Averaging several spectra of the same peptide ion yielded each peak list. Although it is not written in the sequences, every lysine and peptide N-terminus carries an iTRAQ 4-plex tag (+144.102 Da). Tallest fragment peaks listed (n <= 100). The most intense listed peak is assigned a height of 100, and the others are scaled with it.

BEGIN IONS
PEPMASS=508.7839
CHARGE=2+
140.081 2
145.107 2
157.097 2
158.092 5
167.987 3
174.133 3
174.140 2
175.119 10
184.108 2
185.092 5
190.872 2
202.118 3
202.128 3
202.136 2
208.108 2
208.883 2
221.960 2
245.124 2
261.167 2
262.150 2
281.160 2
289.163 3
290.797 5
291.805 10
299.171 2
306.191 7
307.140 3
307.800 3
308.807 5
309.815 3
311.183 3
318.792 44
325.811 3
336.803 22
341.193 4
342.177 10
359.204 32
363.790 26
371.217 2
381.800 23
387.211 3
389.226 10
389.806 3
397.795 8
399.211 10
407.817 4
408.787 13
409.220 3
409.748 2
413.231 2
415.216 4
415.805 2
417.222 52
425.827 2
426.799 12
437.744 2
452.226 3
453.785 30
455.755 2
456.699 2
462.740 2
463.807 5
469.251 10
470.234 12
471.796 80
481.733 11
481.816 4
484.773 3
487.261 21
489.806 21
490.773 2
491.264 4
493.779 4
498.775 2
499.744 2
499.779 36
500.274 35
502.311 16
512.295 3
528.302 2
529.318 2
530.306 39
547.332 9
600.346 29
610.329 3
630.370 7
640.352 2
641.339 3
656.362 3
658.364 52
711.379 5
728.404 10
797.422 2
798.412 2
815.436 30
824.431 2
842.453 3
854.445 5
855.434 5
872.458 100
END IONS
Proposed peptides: {"GSQIQPSR": "99%"}
PTMs: only the fixed ones; Intensity explained: 46%; Cleavages seen: 7 of 7; Order not shown by the fragments: none
Identified fragments: y1 at 175.119; y2 at 262.150; y3 at 359.204; y4 at 487.261; y5 at 600.346; y6 at 728.404; y7 at 815.436; b1 at 202.128; b2 at 289.163; b3 at 417.222; b4 at 530.306; b5 at 658.364; b7 at 842.453; y1-NH3 at 158.092; y2-NH3 at 245.124; y3-H2O at 341.193; y3-NH3 at 342.177; y4-H2O at 469.251; y4-NH3 at 470.234; y6-NH3 at 711.379; y7-H2O at 797.422; y7-NH3 at 798.412; b3-H2O at 399.211; b4-H2O at 512.295; b5-H2O at 640.352; b5-NH3 at 641.339; b7-H2O at 824.431; a1 at 174.133; a2 at 261.167; a3 at 389.226; a4 at 502.311; a5 at 630.370; precursor-H2O++ at 499.779; precursor-NH3++ at 500.274; internal PS-CO at 157.097; internal PS at 185.092; intact tag at 145.107

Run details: Sample species: Plasmodium falciparum. Fragmentation type: HCD.